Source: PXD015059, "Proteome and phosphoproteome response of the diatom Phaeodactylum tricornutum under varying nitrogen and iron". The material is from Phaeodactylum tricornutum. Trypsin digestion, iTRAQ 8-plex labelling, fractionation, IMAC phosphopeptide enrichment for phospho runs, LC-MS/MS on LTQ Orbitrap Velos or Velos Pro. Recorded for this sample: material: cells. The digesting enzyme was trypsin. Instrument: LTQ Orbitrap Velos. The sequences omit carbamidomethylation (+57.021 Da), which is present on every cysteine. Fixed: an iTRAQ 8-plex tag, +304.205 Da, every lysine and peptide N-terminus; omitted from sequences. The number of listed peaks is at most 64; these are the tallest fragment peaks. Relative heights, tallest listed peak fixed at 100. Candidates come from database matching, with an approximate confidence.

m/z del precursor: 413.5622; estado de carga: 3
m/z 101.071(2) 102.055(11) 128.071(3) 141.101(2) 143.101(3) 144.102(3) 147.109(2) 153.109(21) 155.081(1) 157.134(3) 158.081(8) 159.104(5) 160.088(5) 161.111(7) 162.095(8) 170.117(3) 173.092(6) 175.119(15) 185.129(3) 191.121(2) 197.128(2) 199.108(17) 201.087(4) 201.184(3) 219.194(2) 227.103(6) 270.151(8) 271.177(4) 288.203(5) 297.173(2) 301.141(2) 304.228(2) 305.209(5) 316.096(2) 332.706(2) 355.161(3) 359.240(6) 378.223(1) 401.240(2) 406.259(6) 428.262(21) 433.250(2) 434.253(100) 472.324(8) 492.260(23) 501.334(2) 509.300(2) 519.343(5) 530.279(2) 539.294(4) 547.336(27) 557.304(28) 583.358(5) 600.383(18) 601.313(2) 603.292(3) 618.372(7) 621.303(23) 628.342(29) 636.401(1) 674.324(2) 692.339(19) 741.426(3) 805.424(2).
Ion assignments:
ion	m/z
y1	175.119
y2	288.203
y4	492.260
y5	621.303
y6	692.339
y7	805.424
b1	434.253
b2	547.336
b3	618.372
y2-NH3	271.177
y4-CH4SO	428.262
y5-CH4SO	557.304
y5-H2O	603.292
y6-CH4SO	628.342
y6-H2O	674.324
y7-CH4SO	741.426
a1	406.259
a2	519.343
int IA-CO	157.134
int AE-CO	173.092
int IA	185.129
int AE	201.087
Imm-E	102.055
Plausible peptides:
* EIAEGM(ox)IR [99%]
Formula: C45[13C]7H91N14[15N]O17S | Monoisotopic mass: 1237.6643 Da | Precursor error: +0.4 ppm | Explained intensity: 65% | Bonds covered: 6 of 7 | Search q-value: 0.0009 | Residues whose order the peaks leave open: G5-M6